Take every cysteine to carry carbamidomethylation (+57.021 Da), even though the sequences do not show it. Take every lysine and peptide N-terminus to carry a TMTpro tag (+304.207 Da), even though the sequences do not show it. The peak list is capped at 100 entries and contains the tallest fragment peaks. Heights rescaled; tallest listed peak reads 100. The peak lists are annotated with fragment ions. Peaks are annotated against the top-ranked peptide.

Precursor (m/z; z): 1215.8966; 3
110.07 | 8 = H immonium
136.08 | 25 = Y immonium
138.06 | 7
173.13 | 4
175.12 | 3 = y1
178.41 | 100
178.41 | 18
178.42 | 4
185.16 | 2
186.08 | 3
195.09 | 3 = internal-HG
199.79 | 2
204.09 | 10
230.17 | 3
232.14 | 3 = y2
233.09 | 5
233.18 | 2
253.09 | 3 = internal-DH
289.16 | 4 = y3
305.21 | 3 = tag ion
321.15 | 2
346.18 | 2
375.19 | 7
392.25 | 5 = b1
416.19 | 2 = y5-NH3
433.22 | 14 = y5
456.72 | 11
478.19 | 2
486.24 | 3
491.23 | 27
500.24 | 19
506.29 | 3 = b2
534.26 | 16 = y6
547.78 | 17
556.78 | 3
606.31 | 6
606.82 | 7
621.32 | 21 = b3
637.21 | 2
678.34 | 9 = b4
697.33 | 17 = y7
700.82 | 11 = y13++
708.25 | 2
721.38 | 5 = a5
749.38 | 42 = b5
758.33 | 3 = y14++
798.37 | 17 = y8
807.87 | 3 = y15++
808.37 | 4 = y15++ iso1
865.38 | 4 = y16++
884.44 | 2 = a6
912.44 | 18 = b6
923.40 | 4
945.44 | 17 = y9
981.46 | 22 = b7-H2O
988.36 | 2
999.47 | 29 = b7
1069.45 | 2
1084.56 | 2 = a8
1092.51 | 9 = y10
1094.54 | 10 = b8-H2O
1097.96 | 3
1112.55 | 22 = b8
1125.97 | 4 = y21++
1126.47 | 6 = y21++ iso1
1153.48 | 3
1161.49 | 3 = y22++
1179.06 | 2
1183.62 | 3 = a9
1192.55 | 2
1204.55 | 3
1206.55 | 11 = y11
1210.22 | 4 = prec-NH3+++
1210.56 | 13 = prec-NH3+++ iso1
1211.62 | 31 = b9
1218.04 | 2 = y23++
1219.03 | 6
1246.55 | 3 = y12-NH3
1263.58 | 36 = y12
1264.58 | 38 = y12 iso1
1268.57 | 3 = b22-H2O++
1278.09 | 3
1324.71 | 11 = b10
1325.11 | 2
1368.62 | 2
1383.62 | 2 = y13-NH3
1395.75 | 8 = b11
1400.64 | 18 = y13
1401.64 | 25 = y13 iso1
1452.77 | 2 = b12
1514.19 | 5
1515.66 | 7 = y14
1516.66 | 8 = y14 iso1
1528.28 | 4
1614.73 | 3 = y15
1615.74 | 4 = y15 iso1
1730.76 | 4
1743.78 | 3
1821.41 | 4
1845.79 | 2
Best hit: SNDGAYSLVLAGGYEDDVDHGNFFTYTGSGGR
Match probability: 0.99
PTMs: only the fixed ones | Formula: C153[13C]7H230N40[15N]2O56 | Calculated mass: 3644.6616 Da | Stretches of unproven order: G13-D16, G28-S29

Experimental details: Biological source: Homo sapiens. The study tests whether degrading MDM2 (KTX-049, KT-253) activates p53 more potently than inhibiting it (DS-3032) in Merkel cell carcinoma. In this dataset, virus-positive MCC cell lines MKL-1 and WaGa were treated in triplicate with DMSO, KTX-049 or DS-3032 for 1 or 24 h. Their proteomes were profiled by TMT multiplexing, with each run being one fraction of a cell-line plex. The digestion used trypsin. Fragmentation by HCD; spectra measured on Orbitrap Fusion Lumos.